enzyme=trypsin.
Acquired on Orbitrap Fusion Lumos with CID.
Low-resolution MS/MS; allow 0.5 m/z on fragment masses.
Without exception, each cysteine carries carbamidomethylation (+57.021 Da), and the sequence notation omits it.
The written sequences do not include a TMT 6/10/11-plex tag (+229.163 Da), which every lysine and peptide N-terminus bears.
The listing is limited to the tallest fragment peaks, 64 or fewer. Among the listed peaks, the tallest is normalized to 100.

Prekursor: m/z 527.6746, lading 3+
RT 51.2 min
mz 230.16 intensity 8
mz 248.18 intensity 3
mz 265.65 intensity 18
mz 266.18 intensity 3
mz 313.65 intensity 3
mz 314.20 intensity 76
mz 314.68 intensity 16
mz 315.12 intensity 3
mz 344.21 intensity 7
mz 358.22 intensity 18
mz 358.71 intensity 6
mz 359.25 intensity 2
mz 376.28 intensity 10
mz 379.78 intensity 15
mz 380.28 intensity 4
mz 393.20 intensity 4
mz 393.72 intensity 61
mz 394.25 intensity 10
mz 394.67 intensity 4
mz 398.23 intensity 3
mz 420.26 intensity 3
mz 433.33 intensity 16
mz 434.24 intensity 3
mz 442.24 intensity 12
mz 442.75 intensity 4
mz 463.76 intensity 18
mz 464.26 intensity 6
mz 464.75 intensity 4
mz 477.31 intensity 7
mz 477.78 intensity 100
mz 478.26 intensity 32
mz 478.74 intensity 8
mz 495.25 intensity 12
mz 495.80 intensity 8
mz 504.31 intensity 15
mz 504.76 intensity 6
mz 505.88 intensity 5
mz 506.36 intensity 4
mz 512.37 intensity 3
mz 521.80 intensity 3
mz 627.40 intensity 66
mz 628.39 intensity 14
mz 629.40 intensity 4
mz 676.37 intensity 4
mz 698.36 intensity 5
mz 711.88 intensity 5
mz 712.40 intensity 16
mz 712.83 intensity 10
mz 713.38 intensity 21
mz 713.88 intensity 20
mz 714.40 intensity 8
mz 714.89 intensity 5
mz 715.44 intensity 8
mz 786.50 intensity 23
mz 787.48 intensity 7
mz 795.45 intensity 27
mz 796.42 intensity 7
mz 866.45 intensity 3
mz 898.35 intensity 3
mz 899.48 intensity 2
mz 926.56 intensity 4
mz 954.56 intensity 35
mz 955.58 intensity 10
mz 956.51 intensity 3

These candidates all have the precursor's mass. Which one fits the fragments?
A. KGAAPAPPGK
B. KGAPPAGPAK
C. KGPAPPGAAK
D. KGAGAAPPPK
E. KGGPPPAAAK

KGAAPAPPGK, choice A. Matching the b and y ions to the spectrum gives 16 for A, 5 for B, 2 for C, 6 for D and 2 for E.

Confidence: confident, 99%
Fragment annotation:
265.65  y3²⁺
314.20  y4²⁺
358.22  y1-H2O or b3²⁺
376.28  y1
393.72  b4²⁺
398.23  y6²⁺
433.33  y2
434.24  y2+i
442.24  b5²⁺
477.78  b6²⁺
512.37  y3-H2O
627.40  y4
628.39  y4+i
786.50  b4
787.48  b4+i
795.45  y6
796.42  y6+i
954.56  b6
955.58  b6+i